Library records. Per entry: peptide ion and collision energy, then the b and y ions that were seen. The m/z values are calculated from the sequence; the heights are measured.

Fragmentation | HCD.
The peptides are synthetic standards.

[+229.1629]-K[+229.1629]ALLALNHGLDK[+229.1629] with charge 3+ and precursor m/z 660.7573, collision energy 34
294.218 40 b1^2
329.736 160 b2^2
331.208 20 y4^2
376.276 679 y1
386.278 460 b3^2
399.737 220 y5^2
442.820 509 b4^2
456.759 30 y6^2
478.339 619 b5^2
491.303 220 y2
534.881 240 b6^2
587.428 160 b1
591.902 280 b7^2
604.387 210 y3
658.465 170 b2
661.408 999 y4
688.943 110 b9^2
771.549 230 b3
798.467 180 y5
802.998 40 b11^2
884.633 260 b4
912.510 200 y6
955.670 280 b5
1068.755 130 b6
1182.797 240 b7
1209.715 20 y9

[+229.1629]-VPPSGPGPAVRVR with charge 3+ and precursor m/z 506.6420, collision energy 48
175.119 340 y1
274.187 70 y2
329.239 999 b1
349.227 70 y6^2
377.738 20 y7^2
430.288 20 y3
454.775 80 y9^2
498.291 60 y10^2
529.357 10 y4
546.817 130 y11^2
595.344 60 y12^2
600.394 20 y5
610.376 30 b4
667.398 60 b5
697.447 40 y6
754.468 40 y7
821.472 10 b7
851.521 20 y8
908.542 20 y9
918.525 10 b8
995.574 20 y10
1092.627 20 y11

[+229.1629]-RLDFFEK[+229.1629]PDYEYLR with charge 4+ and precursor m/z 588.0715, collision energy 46
175.119 500 y1
193.639 190 b1^2
250.181 20 b2^2
288.203 80 y2
307.695 999 b3^2
381.229 60 b4^2
386.271 110 b1
451.266 200 y3
454.763 50 b5^2
465.611 40 b7^3
497.962 10 b8^3
499.355 30 b2
519.284 130 b6^2
536.305 260 b9^3
580.309 60 y4
590.659 10 b10^3
614.382 180 b3
656.859 30 y8^2
697.913 30 b7^2
721.380 20 y9^2
743.372 450 y5
746.440 10 b8^2
761.451 60 b4
794.914 20 y10^2
803.953 90 b9^2
858.399 120 y6
885.485 10 b10^2
908.519 30 b5
950.006 10 b11^2
955.452 270 y7
1037.562 130 b6

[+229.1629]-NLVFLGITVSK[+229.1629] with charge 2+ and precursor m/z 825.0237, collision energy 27
344.213 290 b1
376.276 310 y1
457.297 549 b2
463.308 410 y2
556.366 969 b3
562.376 190 y3
663.424 579 y4
703.434 619 b4
776.508 130 y5
833.529 999 y6
873.540 220 b6
946.613 450 y7
986.624 290 b7
1087.671 160 b8
1093.682 609 y8
1186.740 60 b9
1192.750 230 y9
1273.772 80 b10
1305.834 80 y10